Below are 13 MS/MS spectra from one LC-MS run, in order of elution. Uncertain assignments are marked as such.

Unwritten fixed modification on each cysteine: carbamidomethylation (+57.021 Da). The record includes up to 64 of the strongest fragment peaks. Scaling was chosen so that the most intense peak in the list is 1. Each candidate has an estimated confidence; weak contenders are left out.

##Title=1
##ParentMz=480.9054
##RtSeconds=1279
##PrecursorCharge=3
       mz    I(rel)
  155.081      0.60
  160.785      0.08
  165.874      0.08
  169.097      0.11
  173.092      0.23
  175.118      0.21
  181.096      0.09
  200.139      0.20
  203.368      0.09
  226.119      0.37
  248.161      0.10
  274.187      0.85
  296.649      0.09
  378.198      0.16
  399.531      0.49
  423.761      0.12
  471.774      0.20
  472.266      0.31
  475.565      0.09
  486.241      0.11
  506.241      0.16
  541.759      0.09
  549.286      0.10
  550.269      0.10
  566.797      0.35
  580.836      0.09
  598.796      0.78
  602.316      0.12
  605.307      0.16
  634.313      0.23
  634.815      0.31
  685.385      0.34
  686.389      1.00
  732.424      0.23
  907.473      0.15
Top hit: unassigned

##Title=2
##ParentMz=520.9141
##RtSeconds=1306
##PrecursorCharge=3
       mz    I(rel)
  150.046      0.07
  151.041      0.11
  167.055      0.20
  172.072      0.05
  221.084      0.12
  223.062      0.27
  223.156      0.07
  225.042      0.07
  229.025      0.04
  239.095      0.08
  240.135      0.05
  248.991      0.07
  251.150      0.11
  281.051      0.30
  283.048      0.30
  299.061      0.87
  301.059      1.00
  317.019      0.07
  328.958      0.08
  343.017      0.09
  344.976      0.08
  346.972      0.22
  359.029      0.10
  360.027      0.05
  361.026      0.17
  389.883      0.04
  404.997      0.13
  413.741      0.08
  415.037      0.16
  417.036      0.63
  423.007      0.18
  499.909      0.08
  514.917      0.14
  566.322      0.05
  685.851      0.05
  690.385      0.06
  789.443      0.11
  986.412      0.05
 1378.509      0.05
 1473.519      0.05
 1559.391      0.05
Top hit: none found

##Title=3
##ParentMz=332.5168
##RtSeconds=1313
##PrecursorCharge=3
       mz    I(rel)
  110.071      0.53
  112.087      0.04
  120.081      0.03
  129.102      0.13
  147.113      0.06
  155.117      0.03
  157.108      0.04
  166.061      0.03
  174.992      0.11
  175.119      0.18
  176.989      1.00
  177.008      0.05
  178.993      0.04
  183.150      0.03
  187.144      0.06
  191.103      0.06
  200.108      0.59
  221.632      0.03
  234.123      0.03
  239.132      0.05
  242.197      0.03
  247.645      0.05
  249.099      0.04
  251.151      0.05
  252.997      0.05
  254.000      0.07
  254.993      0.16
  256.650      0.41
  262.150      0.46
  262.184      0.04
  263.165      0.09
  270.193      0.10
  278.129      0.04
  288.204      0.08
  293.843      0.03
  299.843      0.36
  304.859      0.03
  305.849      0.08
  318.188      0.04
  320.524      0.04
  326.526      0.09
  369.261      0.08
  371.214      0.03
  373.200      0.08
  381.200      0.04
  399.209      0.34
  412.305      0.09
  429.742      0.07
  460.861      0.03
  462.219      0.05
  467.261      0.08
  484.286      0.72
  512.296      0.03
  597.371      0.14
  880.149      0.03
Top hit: unknown

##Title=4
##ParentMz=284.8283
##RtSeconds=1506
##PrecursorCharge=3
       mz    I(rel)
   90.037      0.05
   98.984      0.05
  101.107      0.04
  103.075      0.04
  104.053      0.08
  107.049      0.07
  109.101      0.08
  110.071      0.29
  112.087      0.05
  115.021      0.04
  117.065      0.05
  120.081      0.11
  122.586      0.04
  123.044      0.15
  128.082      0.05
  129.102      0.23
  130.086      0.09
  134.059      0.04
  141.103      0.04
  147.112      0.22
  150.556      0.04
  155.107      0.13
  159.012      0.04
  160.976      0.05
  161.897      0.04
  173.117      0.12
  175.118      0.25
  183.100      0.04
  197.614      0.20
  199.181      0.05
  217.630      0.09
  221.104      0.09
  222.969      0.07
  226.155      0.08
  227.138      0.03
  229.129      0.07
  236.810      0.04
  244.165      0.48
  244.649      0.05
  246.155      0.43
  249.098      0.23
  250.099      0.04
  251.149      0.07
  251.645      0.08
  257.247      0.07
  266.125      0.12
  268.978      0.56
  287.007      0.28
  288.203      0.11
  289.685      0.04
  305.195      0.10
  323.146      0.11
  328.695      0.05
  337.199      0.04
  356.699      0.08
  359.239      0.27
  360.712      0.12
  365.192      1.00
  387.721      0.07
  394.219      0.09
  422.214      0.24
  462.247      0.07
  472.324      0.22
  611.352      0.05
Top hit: no reliable match

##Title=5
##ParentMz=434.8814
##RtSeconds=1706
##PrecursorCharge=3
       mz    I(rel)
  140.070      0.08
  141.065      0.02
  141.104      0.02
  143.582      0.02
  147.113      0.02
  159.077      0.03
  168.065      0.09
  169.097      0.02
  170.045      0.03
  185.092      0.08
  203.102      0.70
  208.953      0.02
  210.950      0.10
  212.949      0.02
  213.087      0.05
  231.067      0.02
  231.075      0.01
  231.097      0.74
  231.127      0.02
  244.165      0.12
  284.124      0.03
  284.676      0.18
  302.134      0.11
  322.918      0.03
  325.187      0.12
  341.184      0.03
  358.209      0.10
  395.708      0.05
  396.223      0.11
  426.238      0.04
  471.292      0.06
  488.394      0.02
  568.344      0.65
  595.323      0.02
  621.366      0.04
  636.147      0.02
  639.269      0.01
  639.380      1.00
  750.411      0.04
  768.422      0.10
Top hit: none found

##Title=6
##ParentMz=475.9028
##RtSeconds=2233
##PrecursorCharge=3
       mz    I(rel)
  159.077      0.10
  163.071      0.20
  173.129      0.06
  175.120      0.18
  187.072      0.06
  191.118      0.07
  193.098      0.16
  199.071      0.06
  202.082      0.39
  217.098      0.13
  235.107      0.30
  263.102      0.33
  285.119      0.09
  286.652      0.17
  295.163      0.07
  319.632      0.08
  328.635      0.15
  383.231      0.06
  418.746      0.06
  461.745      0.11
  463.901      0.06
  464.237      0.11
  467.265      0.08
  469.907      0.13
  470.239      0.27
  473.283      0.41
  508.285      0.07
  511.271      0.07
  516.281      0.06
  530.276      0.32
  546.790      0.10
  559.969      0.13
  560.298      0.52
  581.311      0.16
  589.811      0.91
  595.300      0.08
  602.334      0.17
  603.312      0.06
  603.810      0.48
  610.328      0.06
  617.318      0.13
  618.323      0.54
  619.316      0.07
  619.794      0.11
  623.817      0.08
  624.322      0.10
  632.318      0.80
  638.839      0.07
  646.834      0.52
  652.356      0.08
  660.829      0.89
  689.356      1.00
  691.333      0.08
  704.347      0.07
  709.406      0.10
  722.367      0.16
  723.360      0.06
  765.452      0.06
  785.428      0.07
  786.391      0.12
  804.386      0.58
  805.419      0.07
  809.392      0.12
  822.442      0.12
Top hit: unknown

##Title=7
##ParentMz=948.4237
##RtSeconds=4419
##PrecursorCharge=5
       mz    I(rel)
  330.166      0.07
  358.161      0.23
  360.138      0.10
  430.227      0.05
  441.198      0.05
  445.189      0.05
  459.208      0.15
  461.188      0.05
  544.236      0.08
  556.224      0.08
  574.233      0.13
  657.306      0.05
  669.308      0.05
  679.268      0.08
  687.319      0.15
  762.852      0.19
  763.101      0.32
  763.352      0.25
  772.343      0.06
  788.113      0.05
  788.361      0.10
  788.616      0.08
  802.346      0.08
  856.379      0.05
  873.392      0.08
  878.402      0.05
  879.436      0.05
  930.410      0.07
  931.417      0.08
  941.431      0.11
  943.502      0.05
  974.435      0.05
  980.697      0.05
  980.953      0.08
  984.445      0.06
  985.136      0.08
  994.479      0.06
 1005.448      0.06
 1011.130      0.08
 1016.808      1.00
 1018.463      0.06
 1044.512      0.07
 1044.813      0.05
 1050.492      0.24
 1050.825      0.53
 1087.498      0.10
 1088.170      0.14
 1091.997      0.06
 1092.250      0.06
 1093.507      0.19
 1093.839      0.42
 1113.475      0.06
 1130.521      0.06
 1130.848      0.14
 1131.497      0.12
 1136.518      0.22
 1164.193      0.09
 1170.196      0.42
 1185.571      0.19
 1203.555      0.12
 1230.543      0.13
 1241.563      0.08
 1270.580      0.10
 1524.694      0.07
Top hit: unidentified

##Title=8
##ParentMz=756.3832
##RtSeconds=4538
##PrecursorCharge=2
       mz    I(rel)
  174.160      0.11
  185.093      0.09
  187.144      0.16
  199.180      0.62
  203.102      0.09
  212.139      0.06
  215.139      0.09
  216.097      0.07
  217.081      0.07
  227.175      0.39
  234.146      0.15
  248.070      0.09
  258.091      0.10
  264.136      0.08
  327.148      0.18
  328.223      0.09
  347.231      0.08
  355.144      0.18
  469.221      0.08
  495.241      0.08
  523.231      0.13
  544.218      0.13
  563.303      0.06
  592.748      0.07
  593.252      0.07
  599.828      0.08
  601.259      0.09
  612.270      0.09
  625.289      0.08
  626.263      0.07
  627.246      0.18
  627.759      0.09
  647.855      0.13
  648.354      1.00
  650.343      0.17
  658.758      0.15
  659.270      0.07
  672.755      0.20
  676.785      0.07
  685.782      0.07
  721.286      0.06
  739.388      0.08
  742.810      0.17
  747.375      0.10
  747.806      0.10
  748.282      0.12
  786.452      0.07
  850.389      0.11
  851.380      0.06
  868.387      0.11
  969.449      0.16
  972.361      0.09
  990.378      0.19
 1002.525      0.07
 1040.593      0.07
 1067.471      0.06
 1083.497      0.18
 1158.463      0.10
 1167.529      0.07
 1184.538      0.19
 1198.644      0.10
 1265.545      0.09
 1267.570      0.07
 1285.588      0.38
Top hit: no reliable match

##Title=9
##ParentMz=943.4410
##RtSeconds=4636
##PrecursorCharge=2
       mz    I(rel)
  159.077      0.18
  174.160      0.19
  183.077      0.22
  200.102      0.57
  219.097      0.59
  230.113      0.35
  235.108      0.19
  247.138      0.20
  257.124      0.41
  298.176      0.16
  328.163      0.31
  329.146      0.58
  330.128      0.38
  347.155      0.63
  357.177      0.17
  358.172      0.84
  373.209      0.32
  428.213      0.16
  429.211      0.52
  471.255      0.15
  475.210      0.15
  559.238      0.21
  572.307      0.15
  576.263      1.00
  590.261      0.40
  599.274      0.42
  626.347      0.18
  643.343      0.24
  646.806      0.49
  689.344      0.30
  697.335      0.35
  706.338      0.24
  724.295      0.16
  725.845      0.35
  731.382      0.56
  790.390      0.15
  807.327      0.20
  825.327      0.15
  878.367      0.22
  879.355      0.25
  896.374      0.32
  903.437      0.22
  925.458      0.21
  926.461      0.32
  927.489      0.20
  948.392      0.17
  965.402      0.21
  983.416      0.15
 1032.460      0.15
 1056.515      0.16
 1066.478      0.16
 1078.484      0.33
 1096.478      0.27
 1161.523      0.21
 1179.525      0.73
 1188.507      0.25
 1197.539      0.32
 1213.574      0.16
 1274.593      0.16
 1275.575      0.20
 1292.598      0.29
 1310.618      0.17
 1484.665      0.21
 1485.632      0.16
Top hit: no reliable match

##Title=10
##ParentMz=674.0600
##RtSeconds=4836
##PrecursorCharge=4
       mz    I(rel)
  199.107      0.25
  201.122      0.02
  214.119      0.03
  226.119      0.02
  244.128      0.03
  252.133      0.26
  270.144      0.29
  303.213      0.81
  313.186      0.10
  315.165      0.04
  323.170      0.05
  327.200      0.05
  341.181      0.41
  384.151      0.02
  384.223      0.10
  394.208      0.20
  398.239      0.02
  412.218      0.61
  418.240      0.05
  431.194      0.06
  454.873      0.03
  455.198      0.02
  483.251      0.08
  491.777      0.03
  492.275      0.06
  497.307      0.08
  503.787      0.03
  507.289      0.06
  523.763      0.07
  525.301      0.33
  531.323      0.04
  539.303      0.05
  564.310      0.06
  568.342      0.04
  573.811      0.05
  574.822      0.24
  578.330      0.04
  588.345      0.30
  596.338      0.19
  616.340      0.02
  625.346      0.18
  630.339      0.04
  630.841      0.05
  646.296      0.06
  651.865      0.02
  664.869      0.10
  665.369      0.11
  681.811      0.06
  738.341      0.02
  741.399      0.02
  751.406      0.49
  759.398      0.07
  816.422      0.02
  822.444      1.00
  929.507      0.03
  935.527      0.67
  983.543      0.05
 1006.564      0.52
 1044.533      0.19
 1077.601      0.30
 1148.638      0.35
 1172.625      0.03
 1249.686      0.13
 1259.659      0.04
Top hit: no peptide assigned

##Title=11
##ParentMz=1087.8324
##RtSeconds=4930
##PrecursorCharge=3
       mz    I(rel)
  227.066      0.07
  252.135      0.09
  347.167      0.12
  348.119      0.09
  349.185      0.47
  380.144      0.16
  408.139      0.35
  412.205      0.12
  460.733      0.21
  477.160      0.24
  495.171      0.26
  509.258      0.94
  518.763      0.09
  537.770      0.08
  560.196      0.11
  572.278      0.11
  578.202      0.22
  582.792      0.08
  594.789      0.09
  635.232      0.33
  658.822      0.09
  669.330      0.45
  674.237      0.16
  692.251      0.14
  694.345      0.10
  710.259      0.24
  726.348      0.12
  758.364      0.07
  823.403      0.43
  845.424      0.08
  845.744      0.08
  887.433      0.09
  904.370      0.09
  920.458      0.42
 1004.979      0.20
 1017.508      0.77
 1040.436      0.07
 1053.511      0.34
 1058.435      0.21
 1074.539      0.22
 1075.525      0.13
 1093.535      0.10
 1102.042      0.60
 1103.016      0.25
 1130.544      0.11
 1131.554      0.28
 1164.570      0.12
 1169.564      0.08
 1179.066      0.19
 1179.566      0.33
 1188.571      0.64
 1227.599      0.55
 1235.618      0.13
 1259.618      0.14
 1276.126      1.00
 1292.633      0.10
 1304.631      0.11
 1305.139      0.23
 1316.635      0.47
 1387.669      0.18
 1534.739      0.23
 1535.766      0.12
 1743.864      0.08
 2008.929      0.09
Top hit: no peptide assigned

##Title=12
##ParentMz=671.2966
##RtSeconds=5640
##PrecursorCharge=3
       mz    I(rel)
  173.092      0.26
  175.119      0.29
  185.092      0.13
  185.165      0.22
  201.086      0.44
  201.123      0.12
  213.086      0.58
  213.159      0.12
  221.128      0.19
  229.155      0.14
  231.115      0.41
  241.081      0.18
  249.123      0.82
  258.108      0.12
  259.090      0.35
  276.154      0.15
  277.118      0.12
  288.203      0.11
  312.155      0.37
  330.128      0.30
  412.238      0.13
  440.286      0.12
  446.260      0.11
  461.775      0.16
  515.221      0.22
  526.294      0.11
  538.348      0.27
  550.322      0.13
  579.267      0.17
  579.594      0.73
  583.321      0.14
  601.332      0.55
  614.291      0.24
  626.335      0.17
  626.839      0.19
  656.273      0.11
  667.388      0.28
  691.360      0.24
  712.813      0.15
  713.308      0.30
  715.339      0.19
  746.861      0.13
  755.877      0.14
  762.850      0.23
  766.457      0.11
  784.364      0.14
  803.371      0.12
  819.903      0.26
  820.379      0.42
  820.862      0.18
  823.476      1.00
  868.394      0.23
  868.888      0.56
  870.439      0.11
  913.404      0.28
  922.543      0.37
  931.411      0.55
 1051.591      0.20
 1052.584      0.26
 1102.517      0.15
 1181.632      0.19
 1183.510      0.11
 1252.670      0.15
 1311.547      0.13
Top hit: no confident match
Seems to contain ions of: TFEHVTSEIGAEEAEEVGVEHLLR (4+, m/z 671.08): y1 175.119, b2 249.123, y2 288.203, y4 538.348, b5 614.291, y5 667.388, b6 715.339, y6 766.457, y7 823.476, y8 922.543, b8 931.411, y9 1051.591

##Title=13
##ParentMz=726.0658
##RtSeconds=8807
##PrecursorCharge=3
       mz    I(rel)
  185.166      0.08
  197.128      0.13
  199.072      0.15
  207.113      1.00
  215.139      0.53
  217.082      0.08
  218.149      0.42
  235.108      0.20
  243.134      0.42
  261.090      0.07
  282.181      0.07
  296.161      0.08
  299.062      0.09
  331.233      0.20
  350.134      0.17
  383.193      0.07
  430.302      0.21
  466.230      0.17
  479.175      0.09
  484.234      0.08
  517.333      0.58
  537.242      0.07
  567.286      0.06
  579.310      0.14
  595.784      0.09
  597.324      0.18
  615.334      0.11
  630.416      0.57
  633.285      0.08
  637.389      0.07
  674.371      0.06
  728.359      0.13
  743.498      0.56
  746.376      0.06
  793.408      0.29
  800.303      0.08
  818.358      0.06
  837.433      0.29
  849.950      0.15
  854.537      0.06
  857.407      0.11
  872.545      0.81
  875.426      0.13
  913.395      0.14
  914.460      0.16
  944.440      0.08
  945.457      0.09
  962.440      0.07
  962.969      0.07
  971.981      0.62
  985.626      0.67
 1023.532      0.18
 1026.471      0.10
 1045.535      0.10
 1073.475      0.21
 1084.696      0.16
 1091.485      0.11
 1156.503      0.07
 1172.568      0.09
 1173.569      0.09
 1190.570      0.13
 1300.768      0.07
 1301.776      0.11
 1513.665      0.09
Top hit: no peptide assigned

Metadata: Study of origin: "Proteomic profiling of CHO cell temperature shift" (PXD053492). The sample was sourced from Cricetulus griseus. Experimental condition: strain: CHO-K1 (monoclonal antibody producing); material: cells; medium: SFM-II; treatment: 37 °C (no shift). Digestion was done with trypsin. The peptide ions were fragmented by HCD; the mass spectrometer was Orbitrap Eclipse.